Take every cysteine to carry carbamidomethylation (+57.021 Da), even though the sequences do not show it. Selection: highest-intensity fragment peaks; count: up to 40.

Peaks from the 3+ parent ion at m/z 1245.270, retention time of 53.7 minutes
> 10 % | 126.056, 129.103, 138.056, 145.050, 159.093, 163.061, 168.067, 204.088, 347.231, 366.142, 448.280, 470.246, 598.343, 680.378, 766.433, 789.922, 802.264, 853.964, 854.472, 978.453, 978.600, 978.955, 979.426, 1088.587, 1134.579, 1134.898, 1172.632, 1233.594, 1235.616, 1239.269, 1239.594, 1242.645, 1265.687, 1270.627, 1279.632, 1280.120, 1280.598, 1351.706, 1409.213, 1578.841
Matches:
- QSDWNGDLDGDWPAPMLQKPPYQDGLKPEGIHK selected as M+1 (likely)
- QSDWN(deam)GDLDGDWPAPMLQKPPYQDGLKPEGIHK (long shot)
Either deamidation, or the instrument picked a heavier isotope.
Taxon: Homo sapiens
Peak annotations for the leading candidate: 789.922 -> y14²⁺, 1088.587 -> y19²⁺, 1172.632 -> y21²⁺, 1578.841 -> y14, 1239.594 -> p-NH3³⁺ M+1, 680.378 -> y6, 1265.687 -> y22²⁺, 598.343 -> int PMLQK, 1134.898 -> y30³⁺, 854.472 -> y15²⁺ M+1, 1351.706 -> y24²⁺, 1239.269 -> p-NH3³⁺, 159.093 -> imm. W, 129.103 -> y1-H2O, 853.964 -> y15²⁺, 1409.213 -> y25²⁺, 470.246 -> int PMLQ

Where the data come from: Sample origin: Homo sapiens. The digesting enzyme was trypsin. Fragmented using HCD.